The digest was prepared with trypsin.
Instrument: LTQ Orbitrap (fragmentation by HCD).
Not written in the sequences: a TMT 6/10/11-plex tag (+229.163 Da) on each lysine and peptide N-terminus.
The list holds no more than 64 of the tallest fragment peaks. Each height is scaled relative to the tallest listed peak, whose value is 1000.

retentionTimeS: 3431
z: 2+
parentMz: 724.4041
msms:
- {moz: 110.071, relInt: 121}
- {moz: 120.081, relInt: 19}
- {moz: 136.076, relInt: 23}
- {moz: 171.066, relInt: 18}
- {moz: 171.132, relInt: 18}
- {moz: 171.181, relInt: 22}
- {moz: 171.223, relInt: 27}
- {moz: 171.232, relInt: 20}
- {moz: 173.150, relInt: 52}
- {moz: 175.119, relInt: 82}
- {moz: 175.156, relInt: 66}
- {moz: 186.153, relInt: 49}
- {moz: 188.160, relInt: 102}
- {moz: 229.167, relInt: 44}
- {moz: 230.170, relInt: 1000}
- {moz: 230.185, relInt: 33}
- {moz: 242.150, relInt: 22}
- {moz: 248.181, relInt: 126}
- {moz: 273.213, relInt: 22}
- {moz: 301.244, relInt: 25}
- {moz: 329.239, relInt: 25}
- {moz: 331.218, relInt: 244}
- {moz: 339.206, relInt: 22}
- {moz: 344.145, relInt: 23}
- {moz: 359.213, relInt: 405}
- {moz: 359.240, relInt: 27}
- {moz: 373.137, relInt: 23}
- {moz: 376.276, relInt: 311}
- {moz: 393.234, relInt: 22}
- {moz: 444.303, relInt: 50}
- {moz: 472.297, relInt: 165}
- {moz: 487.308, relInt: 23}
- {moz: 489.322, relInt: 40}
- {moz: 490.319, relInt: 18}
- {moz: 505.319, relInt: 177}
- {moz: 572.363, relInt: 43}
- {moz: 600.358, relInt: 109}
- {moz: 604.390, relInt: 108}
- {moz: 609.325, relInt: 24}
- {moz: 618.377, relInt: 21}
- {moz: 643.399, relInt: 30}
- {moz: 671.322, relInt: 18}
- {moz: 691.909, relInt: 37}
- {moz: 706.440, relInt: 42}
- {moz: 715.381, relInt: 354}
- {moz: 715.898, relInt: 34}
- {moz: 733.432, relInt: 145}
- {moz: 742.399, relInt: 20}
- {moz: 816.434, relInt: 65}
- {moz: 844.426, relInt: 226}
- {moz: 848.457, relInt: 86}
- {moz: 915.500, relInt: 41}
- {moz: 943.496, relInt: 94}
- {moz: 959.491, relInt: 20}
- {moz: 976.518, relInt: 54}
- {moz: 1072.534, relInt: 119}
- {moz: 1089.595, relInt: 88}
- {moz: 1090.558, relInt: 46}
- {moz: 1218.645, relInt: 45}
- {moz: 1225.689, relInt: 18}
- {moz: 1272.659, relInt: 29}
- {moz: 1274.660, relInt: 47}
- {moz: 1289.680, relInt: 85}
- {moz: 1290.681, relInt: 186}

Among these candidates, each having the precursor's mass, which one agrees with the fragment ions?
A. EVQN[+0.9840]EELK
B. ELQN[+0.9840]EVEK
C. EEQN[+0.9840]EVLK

B, sequence ELQN[+0.9840]EVEK. Matches (b and y ions) = 4 for A, 14 for B and 5 for C.

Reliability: 0.99
Fragment assignments: tag ion = 230.170; int LQ = 242.150; a1 = 331.218; int N[+0.9840]EV = 344.145; b1 = 359.213; int QN[+0.9840]E = 373.137; y1 = 376.276; a2 = 444.303; b2 = 472.297; y2-H2O = 487.308; y2 = 505.319; a3 = 572.363; b3 = 600.358; y3 = 604.390; b4 = 715.381; p-NH3++ = 715.898; y4 = 733.432; a5 = 816.434; b5 = 844.426; y5 = 848.457; a6 = 915.500; b6 = 943.496; y6-NH3 = 959.491; y6 = 976.518; b7 = 1072.534; y7 = 1089.595